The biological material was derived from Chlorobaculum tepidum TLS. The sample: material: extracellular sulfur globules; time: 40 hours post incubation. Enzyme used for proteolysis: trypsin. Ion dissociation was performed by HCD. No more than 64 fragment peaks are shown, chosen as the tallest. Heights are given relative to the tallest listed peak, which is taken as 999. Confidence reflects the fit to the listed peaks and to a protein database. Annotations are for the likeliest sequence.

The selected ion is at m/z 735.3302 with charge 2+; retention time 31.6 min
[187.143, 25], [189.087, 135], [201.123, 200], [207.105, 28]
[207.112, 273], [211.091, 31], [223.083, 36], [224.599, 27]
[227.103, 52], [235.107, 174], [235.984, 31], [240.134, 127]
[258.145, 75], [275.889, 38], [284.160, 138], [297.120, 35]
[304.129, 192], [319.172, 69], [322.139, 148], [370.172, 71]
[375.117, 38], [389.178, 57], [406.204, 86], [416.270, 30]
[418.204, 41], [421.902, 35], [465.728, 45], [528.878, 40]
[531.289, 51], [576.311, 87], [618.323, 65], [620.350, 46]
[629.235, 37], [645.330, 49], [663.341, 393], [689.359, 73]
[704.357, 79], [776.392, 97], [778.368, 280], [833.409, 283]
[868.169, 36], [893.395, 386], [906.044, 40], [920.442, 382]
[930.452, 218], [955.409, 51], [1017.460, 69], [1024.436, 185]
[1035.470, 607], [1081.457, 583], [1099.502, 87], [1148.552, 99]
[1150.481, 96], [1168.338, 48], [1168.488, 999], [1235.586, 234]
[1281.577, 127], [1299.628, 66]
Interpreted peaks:
  319.172 y3
  406.204 y4
  576.311 y6
  663.341 y7
  778.368 y8
  893.395 y9
  1024.436 y10
  1081.457 y11
  1168.488 y12
  1281.577 y13
  189.087 b2
  389.178 y4-NH3
  645.330 y7-H2O
  1150.481 y12-H2O
  284.160 b3-H2O
  201.123 int(IS)
  240.134 int(ISG-H2O)
  258.145 int(ISG)
  375.117 int(DDSG)
Leading candidate: STISGMDDSGLSGSR
Certainty: 99%
Alternative assignments: none
Mods: none; Chemical formula: C56H96N18O26S; Monoisotopic mass: 1468.6464 Da; Mass error: -0.4 ppm; Matched intensity: 51%; Backbone bonds with an ion: 10 of 14; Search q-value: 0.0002; Observed mass: 1468.646 Da